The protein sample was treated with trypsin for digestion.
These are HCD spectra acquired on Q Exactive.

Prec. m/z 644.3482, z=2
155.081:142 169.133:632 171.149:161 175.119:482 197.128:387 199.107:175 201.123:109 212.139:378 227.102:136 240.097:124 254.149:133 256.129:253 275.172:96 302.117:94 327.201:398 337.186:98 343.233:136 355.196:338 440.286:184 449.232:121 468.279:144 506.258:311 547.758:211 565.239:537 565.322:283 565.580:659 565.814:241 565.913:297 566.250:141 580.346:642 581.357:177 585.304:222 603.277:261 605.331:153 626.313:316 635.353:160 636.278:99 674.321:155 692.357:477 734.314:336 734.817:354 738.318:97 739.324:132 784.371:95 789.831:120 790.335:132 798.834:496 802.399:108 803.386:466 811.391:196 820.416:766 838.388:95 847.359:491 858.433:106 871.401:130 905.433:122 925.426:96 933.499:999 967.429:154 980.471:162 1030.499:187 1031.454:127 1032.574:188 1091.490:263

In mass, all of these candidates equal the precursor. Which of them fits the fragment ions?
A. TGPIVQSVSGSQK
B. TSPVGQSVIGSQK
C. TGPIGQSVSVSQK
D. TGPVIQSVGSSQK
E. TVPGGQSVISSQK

D, that is, TGPVIQSVGSSQK.

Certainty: confident
Assigned peaks:
275.172 → y2
449.232 → y4
506.258 → y5
605.331 → y6
692.357 → y7
820.416 → y8
933.499 → y9
1032.574 → y10
565.322 → y11++
256.129 → b3
355.196 → b4
468.279 → b5
802.399 → y8-H2O
803.386 → y8-NH3
585.304 → y12-NH3++
337.186 → b4-H2O
327.201 → a4
440.286 → a5
635.353 → parent-H2O++
254.149 → int. GPV